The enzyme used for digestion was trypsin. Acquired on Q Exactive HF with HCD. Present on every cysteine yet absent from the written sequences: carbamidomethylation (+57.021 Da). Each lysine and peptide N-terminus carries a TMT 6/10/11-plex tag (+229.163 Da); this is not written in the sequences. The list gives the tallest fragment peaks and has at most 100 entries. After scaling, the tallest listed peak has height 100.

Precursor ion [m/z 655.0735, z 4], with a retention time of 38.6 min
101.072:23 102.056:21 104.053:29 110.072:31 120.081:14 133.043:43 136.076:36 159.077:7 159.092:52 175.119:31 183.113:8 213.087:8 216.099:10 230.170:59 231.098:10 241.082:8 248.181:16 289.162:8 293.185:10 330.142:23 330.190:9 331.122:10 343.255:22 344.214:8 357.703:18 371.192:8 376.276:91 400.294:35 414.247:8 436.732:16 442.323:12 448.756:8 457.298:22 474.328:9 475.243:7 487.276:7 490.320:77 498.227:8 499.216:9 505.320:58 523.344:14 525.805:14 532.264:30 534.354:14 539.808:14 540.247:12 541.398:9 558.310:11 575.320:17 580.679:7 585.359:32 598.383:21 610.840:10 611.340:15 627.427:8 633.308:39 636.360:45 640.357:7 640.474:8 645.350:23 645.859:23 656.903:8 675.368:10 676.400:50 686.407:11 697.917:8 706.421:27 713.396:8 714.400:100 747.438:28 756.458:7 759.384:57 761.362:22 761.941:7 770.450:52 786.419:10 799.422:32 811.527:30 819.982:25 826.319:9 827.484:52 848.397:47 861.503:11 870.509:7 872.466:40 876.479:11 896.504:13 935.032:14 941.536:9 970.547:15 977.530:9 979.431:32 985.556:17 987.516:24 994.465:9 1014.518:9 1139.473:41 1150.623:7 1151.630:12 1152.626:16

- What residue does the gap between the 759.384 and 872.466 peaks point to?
  Measured gap 113.082 versus residue mass 113.084: a match to leucine or isoleucine (L/I).

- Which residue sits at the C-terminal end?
  K, lysine.

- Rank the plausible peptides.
  QEASNLLQESNCSQYMEK
Estimated probability: 0.99
Also possible: n/a

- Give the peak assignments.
  376.276 y(1), 505.320 y(2), 636.360 y(3), 799.422 y(4), 1014.518 y(6), 487.276 b(2), 558.310 b(3), 645.350 b(4), 759.384 b(5), 872.466 b(6), 985.556 b(7), 371.192 internal LQE, 101.072 immonium Q, 102.056 immonium E, 104.053 immonium M, 133.043 immonium C(cam), 136.076 immonium Y, 230.170 whole tag
Another precursor seems to contribute: NIQEICMSQTGWNR (3+, m/z 655.99): 175.119 y(1), 289.162 y(2), 457.298 b(2), 475.243 y(3), 532.264 y(4), 585.359 b(3), 633.308 y(5), 714.400 b(4), 827.484 b(5), 987.516 b(6), 1139.473 y(9)